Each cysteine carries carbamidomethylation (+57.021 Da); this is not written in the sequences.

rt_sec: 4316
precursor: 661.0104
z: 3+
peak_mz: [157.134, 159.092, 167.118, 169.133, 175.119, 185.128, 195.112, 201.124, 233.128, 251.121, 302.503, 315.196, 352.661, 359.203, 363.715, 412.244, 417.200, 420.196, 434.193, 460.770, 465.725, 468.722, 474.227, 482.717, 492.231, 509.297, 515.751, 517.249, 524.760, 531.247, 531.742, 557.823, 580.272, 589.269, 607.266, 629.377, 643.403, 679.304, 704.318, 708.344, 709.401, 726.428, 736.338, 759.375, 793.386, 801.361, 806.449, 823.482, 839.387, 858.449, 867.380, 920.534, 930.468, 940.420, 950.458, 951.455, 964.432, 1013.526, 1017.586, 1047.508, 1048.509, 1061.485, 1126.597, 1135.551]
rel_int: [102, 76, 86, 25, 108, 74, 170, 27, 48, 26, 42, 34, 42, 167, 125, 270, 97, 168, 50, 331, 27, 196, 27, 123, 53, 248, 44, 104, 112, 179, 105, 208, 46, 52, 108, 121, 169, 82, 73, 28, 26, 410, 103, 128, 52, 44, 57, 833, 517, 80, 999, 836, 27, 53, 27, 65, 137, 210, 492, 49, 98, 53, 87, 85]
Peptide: MFGRDPYPPPPPPPFLR
Estimated probability: 0.99
Modified residues: none; Molecular formula: C96H137N23O21S; Theoretical neutral mass: 1980.0080 Da; Stretches of unproven order: M1-D5, P13-L16
Annotated peaks:
  175.119 y1
  629.377 y5
  726.428 y6
  363.715 y6^2
  823.482 y7
  412.244 y7^2
  920.534 y8
  460.770 y8^2
  1017.586 y9
  509.297 y9^2
  557.823 y10^2
  607.266 b5
  704.318 b6
  352.661 b6^2
  867.380 b7
  434.193 b7^2
  964.432 b8
  482.717 b8^2
  1061.485 b9
  531.247 b9^2
  709.401 y6-NH3
  806.449 y7-NH3
  474.227 b4-H2O
  251.121 a2
  839.387 a7
  167.118 int PP-CO
  195.112 int PP

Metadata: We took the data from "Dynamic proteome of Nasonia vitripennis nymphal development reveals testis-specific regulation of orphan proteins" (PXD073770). Species of origin: Nasonia vitripennis. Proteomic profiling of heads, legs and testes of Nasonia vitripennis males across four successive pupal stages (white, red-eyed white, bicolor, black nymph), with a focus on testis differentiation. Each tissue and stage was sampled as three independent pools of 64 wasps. Digestion enzyme: trypsin. The mass spectrometer was Q Exactive HF.